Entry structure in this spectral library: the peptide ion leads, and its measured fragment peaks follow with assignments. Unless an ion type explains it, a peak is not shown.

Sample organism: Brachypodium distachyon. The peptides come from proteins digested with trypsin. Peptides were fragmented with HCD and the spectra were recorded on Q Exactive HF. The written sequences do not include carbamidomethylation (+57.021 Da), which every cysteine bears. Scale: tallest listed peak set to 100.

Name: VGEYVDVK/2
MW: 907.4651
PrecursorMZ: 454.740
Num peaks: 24
129.102 100 a2
130.087 40 y1-NH3
136.076 97 Y immonium
147.113 52 y1
157.097 44 b2
159.076 16 GE-CO internal
187.071 18 GE internal
187.108 7 VD-CO internal
215.103 5 VD internal
228.170 6 y2-H2O
235.145 7 YV-CO internal
246.181 66 y2
258.145 8 a3
263.139 7 YV internal
286.139 10 b3
293.111 5 EY internal
350.135 20 GEY internal
361.207 28 y3
378.167 21 YVD internal
449.202 7 b4
460.279 14 y4
623.339 26 y5
752.377 13 y6
809.405 63 y7
Confidence in the match: 99%

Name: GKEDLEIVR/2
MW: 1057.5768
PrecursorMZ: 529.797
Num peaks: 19
112.087 5 R-NH3 immonium
129.113 3 R immonium
157.108 3 y1-H2O
158.092 8 y1-NH3
169.097 4 b2-NH3
175.119 100 y1
186.123 17 b2
287.168 3 a3
297.157 3 b3-H2O
315.166 3 b3
356.218 5 LEI internal
387.271 3 y3
430.197 2 b4
501.285 3 y8++
516.315 5 y4
629.399 9 y5
744.423 12 y6
855.454 3 y7-H2O
873.468 24 y7
Confidence in the match: 98%